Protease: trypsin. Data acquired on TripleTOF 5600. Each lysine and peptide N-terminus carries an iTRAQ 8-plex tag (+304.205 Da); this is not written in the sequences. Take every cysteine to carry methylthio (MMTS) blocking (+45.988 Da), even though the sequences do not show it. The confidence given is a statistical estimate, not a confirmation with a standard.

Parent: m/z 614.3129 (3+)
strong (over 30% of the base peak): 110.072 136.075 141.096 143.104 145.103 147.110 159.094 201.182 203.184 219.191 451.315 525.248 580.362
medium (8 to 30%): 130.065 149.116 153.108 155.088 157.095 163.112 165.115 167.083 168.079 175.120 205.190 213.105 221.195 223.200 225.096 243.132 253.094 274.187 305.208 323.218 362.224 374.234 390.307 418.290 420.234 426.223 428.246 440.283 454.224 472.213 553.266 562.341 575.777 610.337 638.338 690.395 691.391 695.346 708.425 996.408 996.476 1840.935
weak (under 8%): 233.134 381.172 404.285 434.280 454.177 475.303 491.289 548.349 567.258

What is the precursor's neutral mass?
A neutral mass of 1839.917 Da follows from (m/z − 1.00728) × 3.

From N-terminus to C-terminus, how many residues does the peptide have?
10 residues long.

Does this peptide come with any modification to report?
No modifications to list.

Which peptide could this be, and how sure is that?
#1 CALGWDHQEK (confidence 99%)

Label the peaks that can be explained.
immonium H at 110.072 | immonium W at 159.094 | y1 at 451.315 | b2 at 525.248 | y2 at 580.362 | precursor at 1840.935 | b4 at 695.346 | b6 at 996.476 | b3 at 638.338 | y2-18 at 562.341 | a3 at 610.337 | y3-17 at 691.391 | y3 at 708.425 | y3-18 at 690.395 | b7(2+) at 567.258

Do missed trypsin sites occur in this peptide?
Zero missed sites.

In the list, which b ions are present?
b2, b3, b4, b6 and b7.